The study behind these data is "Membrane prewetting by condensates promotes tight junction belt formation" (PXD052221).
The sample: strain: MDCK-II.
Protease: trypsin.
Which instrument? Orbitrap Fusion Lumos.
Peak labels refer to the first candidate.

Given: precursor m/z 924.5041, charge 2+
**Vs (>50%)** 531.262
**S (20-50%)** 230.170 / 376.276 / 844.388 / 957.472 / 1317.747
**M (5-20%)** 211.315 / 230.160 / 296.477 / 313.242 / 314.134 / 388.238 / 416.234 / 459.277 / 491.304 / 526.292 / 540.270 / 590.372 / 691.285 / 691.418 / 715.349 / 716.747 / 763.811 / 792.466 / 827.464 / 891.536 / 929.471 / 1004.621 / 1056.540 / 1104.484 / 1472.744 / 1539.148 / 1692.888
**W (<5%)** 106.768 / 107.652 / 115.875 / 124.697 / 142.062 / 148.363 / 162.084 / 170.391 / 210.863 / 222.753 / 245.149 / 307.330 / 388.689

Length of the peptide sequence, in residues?
13 amino acid residues.

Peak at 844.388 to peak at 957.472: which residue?
The observed gap, 113.084, agrees with the residue mass of leucine or isoleucine (L/I), 113.084.

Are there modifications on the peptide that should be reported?
Yep: a TMT 6/10/11-plex tag on the N-terminus and a TMT 6/10/11-plex tag on K13.

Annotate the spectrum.
mz,ion
376.276,y1 +K[+229.1629]
491.304,y2 +D
590.372,y3 +V
691.418,y4 +T
792.466,y5 +T
891.536,y6 +V
1004.621,y7 +L
1317.747,y10 +PSE
416.234,b2 +[+229.1629]-GE
531.262,b3 +D
715.349,b5 +PS
844.388,b6 +E
957.472,b7 +L
1056.540,b8 +V
1472.744,b12
388.238,a2
314.134,internal PSE
230.170,intact tag

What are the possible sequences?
{"[+229.1629]-GEDPSELVTTVDK[+229.1629]": 0.99}

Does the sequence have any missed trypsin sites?
No, none.

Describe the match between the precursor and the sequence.
Theoretical m/z = 924.5038, thus error = +0.4 ppm.

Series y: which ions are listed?
y1, y2, y3, y4, y5, y6, y7 and y10.

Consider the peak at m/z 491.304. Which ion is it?
The peak at m/z 491.304 comes from y2, that is, the last 2 residues (DK), charge 1+.